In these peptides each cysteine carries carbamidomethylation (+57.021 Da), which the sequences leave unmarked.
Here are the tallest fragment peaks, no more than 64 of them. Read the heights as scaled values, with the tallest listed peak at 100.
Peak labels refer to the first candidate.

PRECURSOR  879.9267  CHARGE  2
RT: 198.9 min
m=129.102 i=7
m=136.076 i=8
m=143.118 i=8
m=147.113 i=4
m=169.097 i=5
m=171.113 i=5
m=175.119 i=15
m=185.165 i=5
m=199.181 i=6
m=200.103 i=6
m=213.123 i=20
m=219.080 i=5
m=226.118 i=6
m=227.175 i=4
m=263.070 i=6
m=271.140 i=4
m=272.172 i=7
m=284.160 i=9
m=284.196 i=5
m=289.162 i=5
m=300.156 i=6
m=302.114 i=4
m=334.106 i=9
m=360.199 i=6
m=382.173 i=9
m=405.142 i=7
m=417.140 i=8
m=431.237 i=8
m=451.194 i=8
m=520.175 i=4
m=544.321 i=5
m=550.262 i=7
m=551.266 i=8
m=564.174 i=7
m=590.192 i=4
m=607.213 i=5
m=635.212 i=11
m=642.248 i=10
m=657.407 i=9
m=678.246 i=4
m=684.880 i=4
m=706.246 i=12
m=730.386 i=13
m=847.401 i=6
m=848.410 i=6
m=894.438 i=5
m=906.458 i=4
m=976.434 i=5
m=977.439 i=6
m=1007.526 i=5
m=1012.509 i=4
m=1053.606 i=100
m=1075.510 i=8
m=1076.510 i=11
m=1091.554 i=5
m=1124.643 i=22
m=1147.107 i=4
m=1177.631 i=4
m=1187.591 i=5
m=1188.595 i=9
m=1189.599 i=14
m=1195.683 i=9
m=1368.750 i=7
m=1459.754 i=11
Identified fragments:
| m/z | ion |
|---|---|
| 1053.606 | y11 |
| 1124.643 | y12 |
| 175.119 | y1 |
| 706.246 | b6 |
| 635.212 | b5 |
| 642.248 | b6-CH4SO |
| 1195.683 | y13 |
| 334.106 | DM[Oxidation]A internal |
| 657.407 | y7 |
| 417.140 | b3 |
| 431.237 | y5 |
| 405.142 | DM[Oxidation]AA internal |
| 564.174 | b4 |
| 200.103 | AAG internal |
| 360.199 | y4 |
| 300.156 | EAV internal |
| 544.321 | y6 |
| 289.162 | y3 |
| 284.196 | AVL internal |
| 302.114 | b2 |
Likeliest peptide: DWDM[Oxidation]AAPEAVLLAAGGR (confidence 0.99)
Chemical formula: C76H119N21O25S; Calculated monoisotopic mass: 1757.8407 Da; Residues whose order the peaks leave open: D1-W2, P7-V10

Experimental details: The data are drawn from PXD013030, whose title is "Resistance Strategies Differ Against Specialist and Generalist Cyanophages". Sample details: organism: Synechococcus; treatment: cyanophage infection. Peptides were generated by digestion with trypsin. The peptide ions were fragmented by HCD; the mass spectrometer was Q Exactive.